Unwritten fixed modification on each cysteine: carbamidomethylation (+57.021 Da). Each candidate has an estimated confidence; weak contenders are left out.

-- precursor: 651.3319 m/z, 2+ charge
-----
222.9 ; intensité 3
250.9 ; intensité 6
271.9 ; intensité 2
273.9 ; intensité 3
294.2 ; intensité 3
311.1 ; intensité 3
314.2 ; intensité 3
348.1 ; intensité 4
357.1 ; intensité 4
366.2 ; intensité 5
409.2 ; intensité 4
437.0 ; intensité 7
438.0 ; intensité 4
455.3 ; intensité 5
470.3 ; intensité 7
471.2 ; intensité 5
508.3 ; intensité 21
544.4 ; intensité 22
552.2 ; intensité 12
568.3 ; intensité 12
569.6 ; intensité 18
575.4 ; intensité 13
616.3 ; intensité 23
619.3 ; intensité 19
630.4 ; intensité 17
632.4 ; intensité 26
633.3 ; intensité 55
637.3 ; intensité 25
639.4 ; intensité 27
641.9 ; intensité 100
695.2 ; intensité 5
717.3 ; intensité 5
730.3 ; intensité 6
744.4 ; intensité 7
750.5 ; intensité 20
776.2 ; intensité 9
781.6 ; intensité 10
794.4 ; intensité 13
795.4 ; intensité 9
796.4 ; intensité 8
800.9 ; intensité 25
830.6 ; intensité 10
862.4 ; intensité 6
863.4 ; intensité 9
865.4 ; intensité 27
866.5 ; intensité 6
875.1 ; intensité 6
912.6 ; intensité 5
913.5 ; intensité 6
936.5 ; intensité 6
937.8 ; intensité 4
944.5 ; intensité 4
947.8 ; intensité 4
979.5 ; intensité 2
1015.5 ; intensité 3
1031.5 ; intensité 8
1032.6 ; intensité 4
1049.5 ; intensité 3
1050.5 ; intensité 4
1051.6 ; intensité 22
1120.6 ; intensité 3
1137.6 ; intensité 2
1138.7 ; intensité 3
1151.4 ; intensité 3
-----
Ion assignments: 508.3 y4+; 637.3 y5+; 750.5 y6+; 865.4 y7+; 936.5 y8+; 1051.6 y9+; 1138.7 y10+; 366.2 b3+; 437.0 b4+; 552.2 b5+; 794.4 b7+; 1151.4 b10+; 619.3 y5-H2O+; 1120.6 y10-H2O+; 348.1 b3-H2O+; 409.2 a4+; 641.9 precursor-H2O++; 866.5 y7+ M+1
Proposed peptides:
#1 YSDADIEPFLK(+4): 99%
Formula: C60H84[2H]4N12O20
Mass error: +0.3 ppm
Share of listed intensity explained: 41%
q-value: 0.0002
Organism: Homo sapiens
Observed mass: 1300.649 Da
Residues the ladder does not order: P8-L10

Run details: Source species: Homo sapiens. Experimental condition: strain: Flp-In T-REx 293; material: cells; time: 3 h induction. Peptides were produced with trypsin as the protease. Spectra from LTQ Orbitrap Elite. The fragment scans are low resolution (about ±0.5 m/z).